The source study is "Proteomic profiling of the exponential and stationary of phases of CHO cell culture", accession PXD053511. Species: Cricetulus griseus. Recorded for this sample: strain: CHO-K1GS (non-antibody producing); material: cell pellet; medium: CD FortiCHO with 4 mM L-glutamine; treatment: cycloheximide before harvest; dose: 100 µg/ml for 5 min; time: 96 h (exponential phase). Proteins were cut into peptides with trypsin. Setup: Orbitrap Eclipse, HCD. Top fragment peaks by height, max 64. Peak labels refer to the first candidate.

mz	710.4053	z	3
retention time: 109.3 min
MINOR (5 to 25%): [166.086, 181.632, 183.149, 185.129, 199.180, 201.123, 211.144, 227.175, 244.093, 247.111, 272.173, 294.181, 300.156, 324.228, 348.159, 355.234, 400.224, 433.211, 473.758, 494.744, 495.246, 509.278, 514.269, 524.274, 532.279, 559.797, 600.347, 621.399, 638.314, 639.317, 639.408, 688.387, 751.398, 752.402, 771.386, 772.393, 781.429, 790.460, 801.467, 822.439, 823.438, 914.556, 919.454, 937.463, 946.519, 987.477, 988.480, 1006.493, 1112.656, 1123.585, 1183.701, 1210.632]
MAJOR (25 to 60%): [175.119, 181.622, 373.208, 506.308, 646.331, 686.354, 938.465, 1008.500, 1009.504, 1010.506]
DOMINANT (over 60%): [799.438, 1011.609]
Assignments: y3 +PEK (373.208), y6 +TTL (688.387), y7 +L (801.467), y8 +L (914.556), y9 +P (1011.609), y9++ (506.308), y10 +T (1112.656), y11 +A (1183.701), b2 +VM[Oxidation] (247.111), b3 +T (348.159), b5 +IA (532.279), b7 +PG (686.354), b8 +L (799.438), y15-H2O++ (790.460), b5-H2O (514.269), b8-H2O (781.429), internal PLL (324.228), internal M[Oxidation]TIA (433.211), internal PLLTTL (639.408)
Peptide call: VM[Oxidation]TIAPGLFATPLLTTLPEK
Probability correct: 0.99
Modified residues: oxidation on M2 | Molecular formula: C99H165N21O28S | Precursor mass error: +4.1 ppm | Explained intensity: 40% | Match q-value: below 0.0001 | Measured neutral mass: 2128.194 Da | Order not shown by the fragments: V1-M2, I4-A5, P6-G7, T15-L17, P18-K20